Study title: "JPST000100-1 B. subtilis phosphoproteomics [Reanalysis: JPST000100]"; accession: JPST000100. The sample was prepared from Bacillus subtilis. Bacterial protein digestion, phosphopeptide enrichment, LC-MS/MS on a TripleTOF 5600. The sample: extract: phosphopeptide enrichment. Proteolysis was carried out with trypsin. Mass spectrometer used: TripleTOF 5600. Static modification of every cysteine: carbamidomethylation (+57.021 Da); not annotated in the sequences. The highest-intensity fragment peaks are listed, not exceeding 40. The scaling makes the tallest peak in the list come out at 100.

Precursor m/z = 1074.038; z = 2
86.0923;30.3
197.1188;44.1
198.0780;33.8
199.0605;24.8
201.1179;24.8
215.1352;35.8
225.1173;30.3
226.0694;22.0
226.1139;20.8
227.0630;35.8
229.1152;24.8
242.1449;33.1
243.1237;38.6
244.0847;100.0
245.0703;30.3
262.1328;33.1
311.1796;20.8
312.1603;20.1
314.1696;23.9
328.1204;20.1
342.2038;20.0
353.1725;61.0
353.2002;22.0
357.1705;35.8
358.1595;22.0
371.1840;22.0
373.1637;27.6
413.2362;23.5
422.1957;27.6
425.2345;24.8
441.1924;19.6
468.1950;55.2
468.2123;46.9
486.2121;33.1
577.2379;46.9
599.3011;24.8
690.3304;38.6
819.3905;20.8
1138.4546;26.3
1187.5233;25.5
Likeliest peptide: ELQDIIAILGM(ox)DELGEEDK
Assignment confidence: good
Also possible: nothing close
Theoretical neutral mass: 2146.0351 Da
Intensity explained: 20%
Cleavages seen: 5 of 18
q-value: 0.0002
Protein's organism: Bacillus subtilis
Observed mass: 2146.061 Da
Marked peaks:
215.1352 a2
468.2123 b4-H2O
486.2121 b4
577.2379 y5
599.3011 b5
690.3304 y6
1138.4546 y10